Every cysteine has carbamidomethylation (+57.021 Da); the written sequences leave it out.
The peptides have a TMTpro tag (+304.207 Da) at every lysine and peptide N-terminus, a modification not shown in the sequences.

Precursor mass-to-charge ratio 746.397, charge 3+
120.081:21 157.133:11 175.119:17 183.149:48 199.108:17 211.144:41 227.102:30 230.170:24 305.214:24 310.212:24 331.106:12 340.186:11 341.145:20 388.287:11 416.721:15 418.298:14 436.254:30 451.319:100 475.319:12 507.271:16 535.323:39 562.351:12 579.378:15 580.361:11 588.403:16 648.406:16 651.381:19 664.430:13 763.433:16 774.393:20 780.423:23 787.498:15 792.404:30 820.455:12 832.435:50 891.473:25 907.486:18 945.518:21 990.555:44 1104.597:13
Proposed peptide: MVLDGSPENPIEYITVR
Probability correct: 99%
PTMs: only the fixed ones
Calculated monoisotopic mass: 2236.1734 Da
Share of listed intensity explained: 33%
Neutral mass: 2236.169 Da
Stretches of unproven order: P7-E8, P10-I11, Y13-V16
Marked peaks: {"y8": 990.56, "b2": 535.32, "b1": 436.25, "whole tag": 305.21, "y6": 780.42, "internal-PEN": 341.15, "y5": 651.38, "b6": 907.49, "y1": 175.12, "b4": 763.43, "b3": 648.41, "y9": 1104.60, "b5": 820.46, "internal-PIE": 340.19}

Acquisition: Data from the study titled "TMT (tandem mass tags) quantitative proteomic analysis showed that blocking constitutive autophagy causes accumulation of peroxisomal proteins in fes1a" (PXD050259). The material is from Arabidopsis thaliana. Sample details: material: seedlings; medium: MS solid medium. For digestion, trypsin was used. Acquired on Q Exactive HF with HCD.